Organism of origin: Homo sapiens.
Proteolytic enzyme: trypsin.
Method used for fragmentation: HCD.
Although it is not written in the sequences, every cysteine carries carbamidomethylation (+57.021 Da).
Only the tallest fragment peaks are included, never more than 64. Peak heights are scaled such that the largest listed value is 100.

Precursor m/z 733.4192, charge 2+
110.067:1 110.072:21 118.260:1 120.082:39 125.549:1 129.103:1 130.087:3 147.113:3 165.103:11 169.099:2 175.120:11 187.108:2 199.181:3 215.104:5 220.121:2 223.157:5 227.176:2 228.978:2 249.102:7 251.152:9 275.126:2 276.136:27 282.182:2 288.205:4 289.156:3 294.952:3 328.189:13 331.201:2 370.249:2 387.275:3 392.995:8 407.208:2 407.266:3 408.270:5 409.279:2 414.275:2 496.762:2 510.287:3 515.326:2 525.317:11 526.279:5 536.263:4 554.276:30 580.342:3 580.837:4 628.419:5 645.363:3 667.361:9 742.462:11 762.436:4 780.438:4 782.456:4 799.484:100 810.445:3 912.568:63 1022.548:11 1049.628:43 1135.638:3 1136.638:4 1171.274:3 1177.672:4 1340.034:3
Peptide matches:
#1 [Acetyl]-VFQHLGNLQVLR - 0.99
PTMs: acetylation on the N-terminus; Elemental formula: C67H108N20O17; Monoisotopic mass: 1464.8201 Da; Intensity explained: 74%; Cleavages seen: 9 of 11; Source protein: Leucine-rich repeat-containing protein 15 (LRRC15, Q8TF66); Residues: 192-203; Order not fixed by the main ion series: V1-F2, L8-Q9
Fragment matches: 110.072 imm. H | 120.082 imm. F | 175.120 y_1+ | 223.157 internal-HL-CO | 251.152 internal-HL | 276.136 internal-FQ | 288.205 y_2+ | 289.156 b_2+ | 370.249 y_3-NH3+ | 387.275 y_3+ | 525.317 y_9++ | 526.279 a_4+ | 536.263 b_4-H2O+ | 554.276 b_4+ | 580.837 y_10-NH3++ | 628.419 y_5+ | 667.361 b_5+ | 742.462 y_6+ | 782.456 y_7-NH3+ | 799.484 y_7+ | 912.568 y_8+ | 1049.628 y_9+